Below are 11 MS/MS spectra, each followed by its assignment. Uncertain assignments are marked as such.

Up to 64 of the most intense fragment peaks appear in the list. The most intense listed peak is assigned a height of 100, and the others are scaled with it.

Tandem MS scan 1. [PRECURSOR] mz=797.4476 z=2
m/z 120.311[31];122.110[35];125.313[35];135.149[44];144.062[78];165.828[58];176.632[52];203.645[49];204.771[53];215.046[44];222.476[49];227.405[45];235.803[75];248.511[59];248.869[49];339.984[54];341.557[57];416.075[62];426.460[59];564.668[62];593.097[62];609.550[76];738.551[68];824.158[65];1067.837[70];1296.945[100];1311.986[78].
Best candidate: unknown

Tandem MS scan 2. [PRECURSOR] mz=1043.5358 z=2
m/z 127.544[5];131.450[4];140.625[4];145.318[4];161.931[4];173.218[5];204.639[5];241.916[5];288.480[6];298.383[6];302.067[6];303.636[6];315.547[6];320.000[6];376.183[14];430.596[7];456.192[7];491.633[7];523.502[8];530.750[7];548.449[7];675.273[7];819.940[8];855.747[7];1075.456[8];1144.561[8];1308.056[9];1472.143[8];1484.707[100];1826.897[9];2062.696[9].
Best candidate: FLDLLPENPSGGLVTWDGR
How sure: uncertain, 60%
Not ruled out: none found
Matched peaks: 376.183 -> b3, 1144.561 -> y11, 1484.707 -> y14

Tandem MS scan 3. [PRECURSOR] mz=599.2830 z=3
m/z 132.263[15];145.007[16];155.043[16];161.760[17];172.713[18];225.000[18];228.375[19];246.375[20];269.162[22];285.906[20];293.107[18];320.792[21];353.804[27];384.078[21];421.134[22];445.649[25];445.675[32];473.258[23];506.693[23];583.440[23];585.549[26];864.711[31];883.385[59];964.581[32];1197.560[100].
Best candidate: unknown

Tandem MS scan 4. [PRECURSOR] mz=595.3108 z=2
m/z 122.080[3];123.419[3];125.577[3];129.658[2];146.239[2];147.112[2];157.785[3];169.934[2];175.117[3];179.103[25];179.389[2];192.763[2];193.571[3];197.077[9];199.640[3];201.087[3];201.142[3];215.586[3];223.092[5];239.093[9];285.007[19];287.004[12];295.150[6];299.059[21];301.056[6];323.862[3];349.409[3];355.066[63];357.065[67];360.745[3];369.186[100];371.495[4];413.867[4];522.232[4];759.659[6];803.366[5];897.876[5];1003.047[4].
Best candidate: no reliable match

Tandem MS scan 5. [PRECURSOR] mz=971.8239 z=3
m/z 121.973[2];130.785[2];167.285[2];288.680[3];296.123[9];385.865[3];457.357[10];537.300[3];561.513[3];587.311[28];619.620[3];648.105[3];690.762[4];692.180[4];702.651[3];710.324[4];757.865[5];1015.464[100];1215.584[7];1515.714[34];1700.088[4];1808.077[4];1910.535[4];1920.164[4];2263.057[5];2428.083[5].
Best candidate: ATLSSLPDEVVDTVGITSLPSEDPVSER
How sure: uncertain, 60%
Not ruled out: none found
Matched peaks: 587.311 -> y5, 1015.464 -> y9, 1215.584 -> y11

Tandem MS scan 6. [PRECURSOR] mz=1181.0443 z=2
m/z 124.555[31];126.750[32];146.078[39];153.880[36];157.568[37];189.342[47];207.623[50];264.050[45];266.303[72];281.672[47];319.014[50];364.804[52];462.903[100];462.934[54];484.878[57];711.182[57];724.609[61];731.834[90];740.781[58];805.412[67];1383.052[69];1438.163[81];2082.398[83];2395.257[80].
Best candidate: no reliable match

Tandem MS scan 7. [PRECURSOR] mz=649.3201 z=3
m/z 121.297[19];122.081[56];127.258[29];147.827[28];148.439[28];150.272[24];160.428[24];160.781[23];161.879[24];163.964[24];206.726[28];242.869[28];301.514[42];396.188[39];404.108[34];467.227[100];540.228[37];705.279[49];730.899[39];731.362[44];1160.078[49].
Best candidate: not identified

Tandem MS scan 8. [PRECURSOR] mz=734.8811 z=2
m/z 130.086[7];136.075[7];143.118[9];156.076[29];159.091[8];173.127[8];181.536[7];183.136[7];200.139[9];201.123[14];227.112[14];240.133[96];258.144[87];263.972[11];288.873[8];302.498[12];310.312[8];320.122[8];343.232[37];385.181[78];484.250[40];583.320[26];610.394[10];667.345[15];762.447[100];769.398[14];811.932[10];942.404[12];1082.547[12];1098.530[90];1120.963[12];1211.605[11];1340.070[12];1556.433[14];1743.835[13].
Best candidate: no peptide assigned

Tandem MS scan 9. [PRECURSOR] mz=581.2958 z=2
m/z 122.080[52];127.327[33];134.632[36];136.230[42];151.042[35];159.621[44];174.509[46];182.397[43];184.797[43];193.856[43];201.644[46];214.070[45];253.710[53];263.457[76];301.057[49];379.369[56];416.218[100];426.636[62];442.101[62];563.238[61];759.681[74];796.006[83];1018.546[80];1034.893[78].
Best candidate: no peptide assigned

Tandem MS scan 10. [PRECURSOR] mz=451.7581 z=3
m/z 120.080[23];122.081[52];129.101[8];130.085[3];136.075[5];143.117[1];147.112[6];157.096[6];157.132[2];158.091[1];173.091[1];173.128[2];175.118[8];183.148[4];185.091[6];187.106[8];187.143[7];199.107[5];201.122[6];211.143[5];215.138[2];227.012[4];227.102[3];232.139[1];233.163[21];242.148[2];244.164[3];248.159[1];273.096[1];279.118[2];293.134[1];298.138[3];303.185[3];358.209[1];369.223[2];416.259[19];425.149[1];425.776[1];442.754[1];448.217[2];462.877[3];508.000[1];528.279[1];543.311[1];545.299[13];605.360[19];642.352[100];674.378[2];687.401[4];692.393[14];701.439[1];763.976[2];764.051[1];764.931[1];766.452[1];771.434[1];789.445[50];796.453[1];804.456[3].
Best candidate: unknown

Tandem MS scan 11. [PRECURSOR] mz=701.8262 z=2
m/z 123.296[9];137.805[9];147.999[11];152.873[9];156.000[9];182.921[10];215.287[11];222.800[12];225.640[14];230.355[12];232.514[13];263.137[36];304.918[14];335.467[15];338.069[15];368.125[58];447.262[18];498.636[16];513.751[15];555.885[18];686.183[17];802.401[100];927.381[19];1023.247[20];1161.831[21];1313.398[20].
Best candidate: unknown

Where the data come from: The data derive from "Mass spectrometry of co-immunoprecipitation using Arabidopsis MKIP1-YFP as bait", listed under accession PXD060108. Species of origin: Arabidopsis thaliana. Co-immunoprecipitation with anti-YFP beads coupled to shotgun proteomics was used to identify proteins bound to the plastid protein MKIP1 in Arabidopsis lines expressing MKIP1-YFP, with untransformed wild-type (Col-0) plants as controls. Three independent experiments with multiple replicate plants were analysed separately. Proteolysis was carried out with trypsin. Measured on Q Exactive. Fragment peaks have been charge-reduced to 1+ wherever their charge could be determined.